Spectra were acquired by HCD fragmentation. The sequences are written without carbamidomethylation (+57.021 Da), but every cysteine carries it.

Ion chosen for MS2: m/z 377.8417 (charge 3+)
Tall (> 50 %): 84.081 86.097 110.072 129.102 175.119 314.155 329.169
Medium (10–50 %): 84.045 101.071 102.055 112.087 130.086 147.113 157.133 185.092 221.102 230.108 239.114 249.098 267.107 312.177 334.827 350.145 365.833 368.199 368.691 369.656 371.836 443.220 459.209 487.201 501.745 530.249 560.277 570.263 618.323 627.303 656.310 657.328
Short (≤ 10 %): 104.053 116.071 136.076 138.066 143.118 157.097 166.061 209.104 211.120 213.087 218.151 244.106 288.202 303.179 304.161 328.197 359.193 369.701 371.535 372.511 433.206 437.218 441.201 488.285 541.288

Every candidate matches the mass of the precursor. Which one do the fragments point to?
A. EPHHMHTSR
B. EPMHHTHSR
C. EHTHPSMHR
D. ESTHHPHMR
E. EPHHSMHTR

Best fit: C
The b and y ions that match come to 2 for A, 2 for B, 9 for C, 3 for D and 2 for E.

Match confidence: confident
Ions assigned: y1 175.12; y2 312.18; y3 443.22; y4 530.25; y5 627.30; y5^2 314.16; y7^2 433.21; y8^2 501.75; y8^3 334.83; b2 267.11; b2-H2O 249.10; b3-H2O 350.15; b4-H2O 487.20; b4-H2O^2 244.11; a1 102.06; a2 239.11; p-H2O^3 371.84; immonium E-H2O 84.05; immonium M 104.05; immonium H 110.07; immonium R-NH3 112.09